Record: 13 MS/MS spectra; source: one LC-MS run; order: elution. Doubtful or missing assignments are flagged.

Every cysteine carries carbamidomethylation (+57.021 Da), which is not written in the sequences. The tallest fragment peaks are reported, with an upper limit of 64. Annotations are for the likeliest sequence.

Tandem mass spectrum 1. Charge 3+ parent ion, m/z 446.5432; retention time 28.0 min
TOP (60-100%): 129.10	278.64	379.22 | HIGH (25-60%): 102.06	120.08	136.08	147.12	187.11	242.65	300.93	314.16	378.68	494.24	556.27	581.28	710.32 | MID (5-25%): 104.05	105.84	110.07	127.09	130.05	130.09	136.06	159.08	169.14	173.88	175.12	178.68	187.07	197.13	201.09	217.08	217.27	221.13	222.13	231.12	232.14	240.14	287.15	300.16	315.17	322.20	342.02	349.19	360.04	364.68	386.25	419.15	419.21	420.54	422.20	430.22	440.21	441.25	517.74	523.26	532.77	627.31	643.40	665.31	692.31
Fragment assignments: immonium E = 102.06 | immonium H = 110.07 | immonium F = 120.08 | int DA-CO = 159.08 | y1+ = 175.12 | int DA = 187.07 | int AE = 201.09 | int ES = 217.08 | b3++ = 221.13 | y2+ = 232.14 | b4++ = 278.64 | b2-NH3+ = 287.15 | b5++ = 314.16 | b6++ = 378.68 | y3+ = 379.22 | b7++ = 422.20 | p-H2O+++ = 440.21 | b3+ = 441.25 | y4+ = 494.24 | b4+ = 556.27 | y5+ = 581.28 | b5+ = 627.31 | y6-H2O+ = 692.31 | y6+ = 710.32
Best candidate: FRHDAESDFGR as its M+1 isotope, probability 90%
Chemical formula: C57H81N19O19
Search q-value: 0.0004
Measured neutral mass: 1336.608 Da (M+1 peak)

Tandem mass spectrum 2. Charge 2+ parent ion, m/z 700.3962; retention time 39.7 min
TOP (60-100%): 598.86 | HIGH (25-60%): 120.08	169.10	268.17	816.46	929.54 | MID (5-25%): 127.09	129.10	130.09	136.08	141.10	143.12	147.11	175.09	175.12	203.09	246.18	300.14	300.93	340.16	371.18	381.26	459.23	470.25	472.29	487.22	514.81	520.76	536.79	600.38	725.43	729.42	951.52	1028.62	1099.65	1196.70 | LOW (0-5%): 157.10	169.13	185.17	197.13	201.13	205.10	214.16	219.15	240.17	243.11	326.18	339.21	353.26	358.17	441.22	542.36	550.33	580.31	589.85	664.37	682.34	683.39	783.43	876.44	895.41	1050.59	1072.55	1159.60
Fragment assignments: y1-H2O+ = 129.10 | y1-NH3+ = 130.09 | int PA-CO = 141.10 | y1+ = 147.11 | int PA = 169.10 | a2+ = 175.09 | int LS = 201.13 | b2+ = 203.09 | y2+ = 246.18 | int PAV = 268.17 | b3+ = 300.14 | int PEV = 326.18 | b4+ = 371.18 | int PAVL = 381.26 | b5+ = 470.25 | y4+ = 472.29 | y9++ = 514.81 | y10++ = 550.33 | y11-H2O++ = 589.85 | y11++ = 598.86 | y5+ = 600.38 | y12++ = 664.37 | y6+ = 729.42 | y7+ = 816.46 | y8+ = 929.54 | y10+ = 1099.65 | y11+ = 1196.70
Best candidate: AMPAVLSEKPEVK as its M+1 isotope, probability 99%
Chemical formula: C62H107N15O19S
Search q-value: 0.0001
Species: Carnobacterium divergens
Measured neutral mass: 1398.778 Da (M+1 peak)

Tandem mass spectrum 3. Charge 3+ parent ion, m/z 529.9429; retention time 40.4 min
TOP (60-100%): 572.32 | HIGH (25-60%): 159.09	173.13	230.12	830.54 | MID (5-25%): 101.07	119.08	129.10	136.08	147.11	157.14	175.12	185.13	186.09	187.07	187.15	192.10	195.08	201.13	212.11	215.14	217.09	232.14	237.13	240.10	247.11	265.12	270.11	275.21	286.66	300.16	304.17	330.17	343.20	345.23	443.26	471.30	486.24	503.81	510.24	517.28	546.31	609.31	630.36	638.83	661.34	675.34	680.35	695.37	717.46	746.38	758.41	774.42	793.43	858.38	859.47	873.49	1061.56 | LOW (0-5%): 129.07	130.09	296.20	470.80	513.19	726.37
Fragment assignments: immonium Q = 101.07 | immonium Y = 136.08 | y1+ = 175.12 | y3+ = 345.23 | y5+ = 517.28 | b8+ = 858.38
Best candidate: GHYSVQEGVLGDGIR as its M+1 isotope, probability 70%
Measured neutral mass: 1586.807 Da (M+1 peak)

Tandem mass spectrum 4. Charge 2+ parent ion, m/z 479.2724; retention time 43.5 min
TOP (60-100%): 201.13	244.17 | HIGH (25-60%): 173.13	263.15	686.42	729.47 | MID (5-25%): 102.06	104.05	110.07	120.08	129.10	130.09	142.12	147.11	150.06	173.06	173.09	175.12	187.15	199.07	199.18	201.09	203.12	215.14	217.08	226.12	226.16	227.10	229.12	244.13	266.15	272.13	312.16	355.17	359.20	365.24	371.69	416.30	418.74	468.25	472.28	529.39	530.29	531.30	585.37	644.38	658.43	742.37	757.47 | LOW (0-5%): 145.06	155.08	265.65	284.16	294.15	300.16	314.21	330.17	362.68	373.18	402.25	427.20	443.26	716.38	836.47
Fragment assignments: y1-H2O+ = 129.10 | y1-NH3+ = 130.09 | a2+ = 145.06 | y1+ = 147.11 | b2+ = 173.06 | y2-H2O+ = 226.16 | a3+ = 244.13 | y2+ = 244.17 | b3+ = 272.13 | int VTL = 314.21 | b4-H2O+ = 355.17 | y3+ = 359.20 | b4+ = 373.18 | int TLID = 443.26 | b5-H2O+ = 468.25 | y4+ = 472.28 | y5+ = 585.37 | y6+ = 686.42
Best candidate: N(deam)GVTLIDPK, probability 70%; or N(deam)GVTLLDPK, probability 30%
Leucine and isoleucine cannot be told apart here.
Measured neutral mass: 956.530 Da

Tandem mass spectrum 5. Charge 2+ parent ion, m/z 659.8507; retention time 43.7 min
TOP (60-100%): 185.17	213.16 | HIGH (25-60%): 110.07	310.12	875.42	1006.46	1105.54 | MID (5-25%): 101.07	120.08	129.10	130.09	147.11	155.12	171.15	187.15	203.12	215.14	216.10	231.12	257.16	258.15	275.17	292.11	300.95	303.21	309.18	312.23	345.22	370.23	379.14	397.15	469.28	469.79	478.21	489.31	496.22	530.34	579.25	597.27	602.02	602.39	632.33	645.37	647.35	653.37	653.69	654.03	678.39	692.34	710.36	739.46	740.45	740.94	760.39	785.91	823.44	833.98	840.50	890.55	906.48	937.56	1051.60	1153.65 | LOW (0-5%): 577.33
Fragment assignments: y1-H2O+ = 129.10 | y1-NH3+ = 130.09 | y1+ = 147.11 | a2+ = 185.17 | int VM-CO = 203.12 | b2+ = 213.16 | int VM = 231.12 | y3+ = 303.21 | b3+ = 312.23 | y5+ = 530.34 | y6+ = 645.37 | y7+ = 760.39 | y8+ = 875.42 | y9+ = 1006.46 | y10+ = 1105.54
Best candidate: IVVMDDDNIGVK as its M+1 isotope, probability 99%
Chemical formula: C56H96N14O20S
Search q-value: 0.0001
Species: Carnobacterium divergens
Measured neutral mass: 1317.687 Da (M+1 peak)

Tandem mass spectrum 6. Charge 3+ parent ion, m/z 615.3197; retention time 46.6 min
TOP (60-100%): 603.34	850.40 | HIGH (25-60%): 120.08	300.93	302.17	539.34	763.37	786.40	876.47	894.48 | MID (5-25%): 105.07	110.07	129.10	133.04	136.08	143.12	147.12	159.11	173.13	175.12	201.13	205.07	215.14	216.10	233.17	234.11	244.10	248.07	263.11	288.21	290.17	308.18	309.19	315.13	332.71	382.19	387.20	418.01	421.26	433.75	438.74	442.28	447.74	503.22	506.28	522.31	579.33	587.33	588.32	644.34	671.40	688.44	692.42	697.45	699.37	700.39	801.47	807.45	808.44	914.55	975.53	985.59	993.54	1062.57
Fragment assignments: immonium H = 110.07 | immonium C(cam) = 133.04 | a2+ = 143.12 | y1+ = 175.12 | int LT = 215.14 | int SC = 248.07 | y2+ = 288.21 | b6++ = 290.17 | y5++ = 302.17 | b3+ = 308.18 | y6++ = 382.19 | b4+ = 421.26 | b9-H2O++ = 438.74 | y4-CH4SO+ = 442.28 | b9++ = 447.74 | y4+ = 506.28 | b5+ = 522.31 | y5-CH4SO+ = 539.34 | b6+ = 579.33 | y5+ = 603.34 | b7+ = 692.42 | y6-CH4SO+ = 699.37 | y6+ = 763.37 | y7-CH4SO+ = 786.40 | b8+ = 807.45 | y7+ = 850.40 | b9-H2O+ = 876.47 | b9+ = 894.48 | b10-H2O+ = 975.53 | b10+ = 993.54 | b11-H2O+ = 1062.57
Best candidate: GIHLTGIDSVSCPM(ox)ALR as its M+1 isotope, probability 99%
Chemical formula: C77H131N23O25S2
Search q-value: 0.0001
Measured neutral mass: 1842.937 Da (M+1 peak)

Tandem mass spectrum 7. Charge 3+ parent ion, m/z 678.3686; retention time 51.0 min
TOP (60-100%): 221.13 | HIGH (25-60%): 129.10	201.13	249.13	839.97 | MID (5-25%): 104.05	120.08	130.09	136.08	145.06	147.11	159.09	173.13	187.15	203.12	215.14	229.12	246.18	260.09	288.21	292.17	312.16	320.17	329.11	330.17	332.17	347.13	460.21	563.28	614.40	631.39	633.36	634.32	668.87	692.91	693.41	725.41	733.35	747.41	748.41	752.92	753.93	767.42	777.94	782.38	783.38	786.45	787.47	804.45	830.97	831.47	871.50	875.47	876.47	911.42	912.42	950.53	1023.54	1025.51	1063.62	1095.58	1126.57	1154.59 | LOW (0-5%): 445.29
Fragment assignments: y1-H2O+ = 129.10 | y1-NH3+ = 130.09 | b2+ = 145.06 | y1+ = 147.11 | immonium W = 159.09 | b3+ = 260.09 | b4-H2O+ = 329.11 | b4+ = 347.13 | y4+ = 445.29 | b5+ = 460.21 | y6+ = 631.39 | y14++ = 693.41 | y15-NH3++ = 777.94 | y15++ = 786.45 | y8+ = 787.47
Best candidate: SGDSLWGIANKN(deam)GVSVANLK as its M+2 isotope, probability 75%; or SGDSLWGIAN(deam)KNGVSVANLK as its M+2 isotope, probability 10%
Measured neutral mass: 2032.084 Da (M+2 peak)

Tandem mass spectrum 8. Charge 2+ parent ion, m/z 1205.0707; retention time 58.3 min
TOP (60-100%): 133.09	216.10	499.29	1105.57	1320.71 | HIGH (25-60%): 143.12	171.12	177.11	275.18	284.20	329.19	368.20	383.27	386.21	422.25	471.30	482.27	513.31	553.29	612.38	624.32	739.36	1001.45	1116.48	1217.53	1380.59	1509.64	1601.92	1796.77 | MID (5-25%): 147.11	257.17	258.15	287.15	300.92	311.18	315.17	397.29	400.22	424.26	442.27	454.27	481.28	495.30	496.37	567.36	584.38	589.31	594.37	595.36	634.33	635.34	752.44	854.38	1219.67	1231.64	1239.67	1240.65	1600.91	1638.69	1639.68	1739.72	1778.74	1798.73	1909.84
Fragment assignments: a2+ = 143.12 | y1+ = 147.11 | b2+ = 171.12 | int SQ = 216.10 | y2-H2O+ = 257.17 | b3+ = 258.15 | y2+ = 275.18 | int LLG = 284.20 | int SQL-H2O = 311.18 | int VSQ = 315.17 | int SQL = 329.19 | b4-H2O+ = 368.20 | b4+ = 386.21 | y3+ = 422.25 | int SQLL = 442.27 | a5+ = 471.30 | b5-H2O+ = 481.28 | b5-NH3+ = 482.27 | b5+ = 499.29 | y4+ = 553.29 | a6+ = 584.38 | b6-H2O+ = 594.37 | b6-NH3+ = 595.36 | b6+ = 612.38 | y5+ = 624.32 | y6+ = 739.36 | b8-H2O+ = 752.44 | y7+ = 854.38 | y8+ = 1001.45 | y9+ = 1116.48 | y10+ = 1217.53 | y11+ = 1380.59 | y12+ = 1509.64 | y13+ = 1638.69 | y14+ = 1739.72 | y15-H2O+ = 1778.74 | y15+ = 1796.77 | y16+ = 1909.84
Best candidate: AVSQLLGTEEYTDFDDAMFQK as its M+1 isotope, probability 99%
Chemical formula: C106H158N24O38S
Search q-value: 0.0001
Measured neutral mass: 2408.127 Da (M+1 peak)

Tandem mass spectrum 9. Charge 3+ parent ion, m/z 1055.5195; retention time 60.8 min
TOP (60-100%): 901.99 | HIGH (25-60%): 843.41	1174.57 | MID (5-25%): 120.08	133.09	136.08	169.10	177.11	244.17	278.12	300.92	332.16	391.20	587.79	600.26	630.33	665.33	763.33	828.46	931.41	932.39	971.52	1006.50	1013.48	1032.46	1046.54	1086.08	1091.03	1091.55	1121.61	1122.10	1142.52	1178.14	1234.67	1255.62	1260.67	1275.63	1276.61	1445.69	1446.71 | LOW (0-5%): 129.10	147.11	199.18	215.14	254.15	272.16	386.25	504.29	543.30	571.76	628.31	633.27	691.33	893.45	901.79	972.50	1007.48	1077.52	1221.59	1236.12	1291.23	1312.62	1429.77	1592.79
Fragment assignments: immonium F = 120.08 | y1-H2O+ = 129.10 | immonium Y = 136.08 | y1+ = 147.11 | y2+ = 244.17 | int GLT-H2O = 254.15 | int GLT = 272.16 | int PAY = 332.16 | b10++ = 571.76 | y10++ = 587.79 | b11++ = 628.31 | y5+ = 633.27 | b6+ = 665.33 | y7+ = 843.41 | b9+ = 1013.48 | y9+ = 1077.52 | b10+ = 1142.52 | y10+ = 1174.57 | b11+ = 1255.62 | y11+ = 1275.63 | b12+ = 1312.62 | y14+ = 1592.79
Best candidate: LAHDIDSNFEIGCVFGLTPAYPLNCDPK as its M+1 isotope, probability 90%
Chemical formula: C141H211N35O44S2
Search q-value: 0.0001
Species: Carnobacterium divergens
Measured neutral mass: 3163.537 Da (M+1 peak)

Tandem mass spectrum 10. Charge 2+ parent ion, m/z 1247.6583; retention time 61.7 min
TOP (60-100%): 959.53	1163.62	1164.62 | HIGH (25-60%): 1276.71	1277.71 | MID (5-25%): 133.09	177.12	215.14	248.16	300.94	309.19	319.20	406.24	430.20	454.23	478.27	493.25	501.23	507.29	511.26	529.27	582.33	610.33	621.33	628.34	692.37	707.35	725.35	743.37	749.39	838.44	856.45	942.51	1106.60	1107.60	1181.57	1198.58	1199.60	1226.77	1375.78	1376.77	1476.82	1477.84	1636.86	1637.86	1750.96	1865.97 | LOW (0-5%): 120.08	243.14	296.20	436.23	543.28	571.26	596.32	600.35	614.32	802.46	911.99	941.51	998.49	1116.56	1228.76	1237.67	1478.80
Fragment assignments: immonium F = 120.08 | a2+ = 215.14 | b2+ = 243.14 | y2+ = 248.16 | y3+ = 319.20 | y4+ = 406.24 | b5-H2O+ = 454.23 | y5+ = 507.29 | b6-H2O+ = 511.26 | b6+ = 529.27 | a7+ = 600.35 | b7-H2O+ = 610.33 | y6+ = 621.33 | b7+ = 628.34 | y7+ = 692.37 | b8-H2O+ = 725.35 | b8+ = 743.37 | y8+ = 749.39 | b9-H2O+ = 838.44 | b9+ = 856.45 | y10-H2O+ = 941.51 | y10-H2O+ isotope = 942.51 | y10+ = 959.53 | y11+ = 1106.60 | y11+ isotope = 1107.60 | y12+ = 1163.62 | y12+ isotope = 1164.62 | b12-H2O+ = 1198.58 | y13+ = 1276.71 | y13+ isotope = 1277.71 | y14+ = 1375.78 | y14+ isotope = 1376.77 | y15+ = 1476.82 | y15+ isotope = 1477.84 | y16+ = 1636.86 | y16+ isotope = 1637.86
Best candidate: ELAGTGVDICTVIGFPLGANTSATK as its M+2 isotope, probability 99%
Chemical formula: C108H178N28O37S
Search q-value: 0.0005
Species: Carnobacterium divergens
Measured neutral mass: 2493.302 Da (M+2 peak)

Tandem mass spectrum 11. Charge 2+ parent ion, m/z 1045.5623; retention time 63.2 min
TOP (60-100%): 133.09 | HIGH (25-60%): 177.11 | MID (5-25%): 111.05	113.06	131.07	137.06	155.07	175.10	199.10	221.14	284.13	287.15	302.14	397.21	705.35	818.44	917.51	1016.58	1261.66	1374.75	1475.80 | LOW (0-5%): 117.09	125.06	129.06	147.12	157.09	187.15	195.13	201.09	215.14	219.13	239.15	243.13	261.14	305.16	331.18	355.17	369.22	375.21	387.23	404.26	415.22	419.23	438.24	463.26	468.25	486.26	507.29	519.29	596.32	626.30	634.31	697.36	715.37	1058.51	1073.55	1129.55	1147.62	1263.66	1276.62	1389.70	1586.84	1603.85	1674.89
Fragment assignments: y1+ = 147.12 | b2+ = 201.09 | b3-H2O+ = 284.13 | b3+ = 302.14 | y4-NH3+ = 387.23 | b4-H2O+ = 397.21 | y4+ = 404.26 | b4+ = 415.22 | b5-H2O+ = 468.25 | b5+ = 486.26 | y5+ = 519.29 | b6-H2O+ = 596.32 | y6+ = 634.31 | b7-H2O+ = 697.36 | y7+ = 705.35 | b7+ = 715.37 | y8+ = 818.44 | y9+ = 917.51 | y10+ = 1016.58 | b10+ = 1073.55 | y11+ = 1147.62 | y12+ = 1261.66 | y13+ = 1374.75 | y14+ = 1475.80 | y15-NH3+ = 1586.84 | y15+ = 1603.85 | y16+ = 1674.89
Best candidate: AETIAQTLNMVVLADDSGLK as its M+1 isotope, probability 99%
Chemical formula: C89H153N23O32S
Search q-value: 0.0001
Species: Carnobacterium divergens
Measured neutral mass: 2089.110 Da (M+1 peak)

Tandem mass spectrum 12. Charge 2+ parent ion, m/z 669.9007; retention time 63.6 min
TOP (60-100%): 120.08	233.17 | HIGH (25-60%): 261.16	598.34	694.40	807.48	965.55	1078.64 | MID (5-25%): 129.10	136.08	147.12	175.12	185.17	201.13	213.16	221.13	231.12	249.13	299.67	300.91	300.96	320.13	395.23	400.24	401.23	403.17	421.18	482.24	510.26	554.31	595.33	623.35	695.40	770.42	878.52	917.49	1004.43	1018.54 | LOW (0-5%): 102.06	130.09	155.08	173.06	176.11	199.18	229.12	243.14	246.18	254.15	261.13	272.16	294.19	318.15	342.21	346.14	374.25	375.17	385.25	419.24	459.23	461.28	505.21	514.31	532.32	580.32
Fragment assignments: immonium F = 120.08 | immonium Y = 136.08 | y1+ = 175.12 | int LV-CO = 185.17 | int LS = 201.13 | int LV = 213.16 | a2+ = 233.17 | int LSA-H2O = 254.15 | b2+ = 261.16 | int LSA = 272.16 | b3+ = 374.25 | int LLSA = 385.25 | b4+ = 461.28 | y4+ = 482.24 | b5-H2O+ = 514.31 | b5+ = 532.32 | y5+ = 595.33 | y6+ = 694.40 | y7+ = 807.48 | y8+ = 878.52 | y9+ = 965.55 | y10+ = 1078.64
Best candidate: FLLSALVLSGYR, probability 99%
Chemical formula: C64H103N15O16
Precursor error: +12.0 ppm
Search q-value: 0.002
Measured neutral mass: 1337.787 Da
Termini: one end was not made by the enzyme

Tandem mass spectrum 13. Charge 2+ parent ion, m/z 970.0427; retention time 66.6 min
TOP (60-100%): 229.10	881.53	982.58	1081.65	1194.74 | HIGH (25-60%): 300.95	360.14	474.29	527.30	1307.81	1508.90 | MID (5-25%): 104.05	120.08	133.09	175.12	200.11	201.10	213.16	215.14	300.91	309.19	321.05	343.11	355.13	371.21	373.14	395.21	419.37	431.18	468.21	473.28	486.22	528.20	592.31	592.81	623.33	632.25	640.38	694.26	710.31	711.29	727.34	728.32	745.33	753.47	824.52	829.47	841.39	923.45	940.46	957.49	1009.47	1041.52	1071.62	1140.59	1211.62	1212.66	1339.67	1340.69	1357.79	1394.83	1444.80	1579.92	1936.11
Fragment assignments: immonium M = 104.05 | y1+ = 175.12 | a2+ = 201.10 | int LV = 213.16 | b2+ = 229.10 | b3-NH3+ = 343.11 | b3+ = 360.14 | y3+ = 371.21 | b4+ = 431.18 | y5+ = 527.30 | b5-NH3+ = 528.20 | b6+ = 632.25 | y6+ = 640.38 | b7-H2O+ = 727.34 | b7-NH3+ = 728.32 | b7+ = 745.33 | y7+ = 753.47 | y8+ = 824.52 | b8-NH3+ = 841.39 | y9+ = 881.53 | b9-NH3+ = 940.46 | b9+ = 957.49 | y10+ = 982.58 | b10-NH3+ = 1041.52 | y11+ = 1081.65 | y12+ = 1194.74 | y13+ = 1307.81 | y14+ = 1394.83 | y15+ = 1508.90 | y16+ = 1579.92
Best candidate: NNMANSLLVTGAILGVN(-nh3)VR, probability 70%
Measured neutral mass: 1938.071 Da

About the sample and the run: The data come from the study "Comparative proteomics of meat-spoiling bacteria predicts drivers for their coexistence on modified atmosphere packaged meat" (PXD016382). Recorded for this sample: material: bacterial cells; medium: meat simulation medium; time: exponential growth phase. The protein sample was treated with trypsin for digestion. Instrument used: Q Exactive HF-X. Fragmentation used: HCD.